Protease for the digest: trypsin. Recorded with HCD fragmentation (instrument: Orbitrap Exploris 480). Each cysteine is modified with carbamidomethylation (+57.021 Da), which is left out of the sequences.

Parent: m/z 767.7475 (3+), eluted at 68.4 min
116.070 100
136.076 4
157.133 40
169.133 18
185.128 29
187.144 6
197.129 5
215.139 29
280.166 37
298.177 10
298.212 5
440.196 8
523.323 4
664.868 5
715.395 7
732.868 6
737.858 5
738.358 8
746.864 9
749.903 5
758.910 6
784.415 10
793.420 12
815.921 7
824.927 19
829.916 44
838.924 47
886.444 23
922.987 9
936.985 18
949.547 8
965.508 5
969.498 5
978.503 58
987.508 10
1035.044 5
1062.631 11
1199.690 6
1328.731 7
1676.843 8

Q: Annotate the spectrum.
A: 116.070 -> y1 +P, 215.139 -> y2 +V, 185.128 -> b2 +AI, 298.212 -> b3 +L, 949.547 -> b10, 1062.631 -> b11 +L, 1199.690 -> b12 +H, 1328.731 -> b13 +E, 664.868 -> b13^2, 715.395 -> b14^2 +T, 758.910 -> b15^2 +S, 1676.843 -> b16 +C, 838.924 -> b16^2, 936.985 -> b18^2 +PV, 987.508 -> b19^2 +T, 197.129 -> y2-H2O, 523.323 -> b6-H2O, 749.903 -> b15-H2O^2, 829.916 -> b16-H2O^2, 978.503 -> b19-H2O^2, 1035.044 -> b20-H2O^2, 157.133 -> a2, 280.166 -> internal PVT-H2O, 298.177 -> internal PVT

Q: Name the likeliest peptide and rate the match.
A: AILGSVATHVLHETSCPVTIVP
Match confidence: 0.99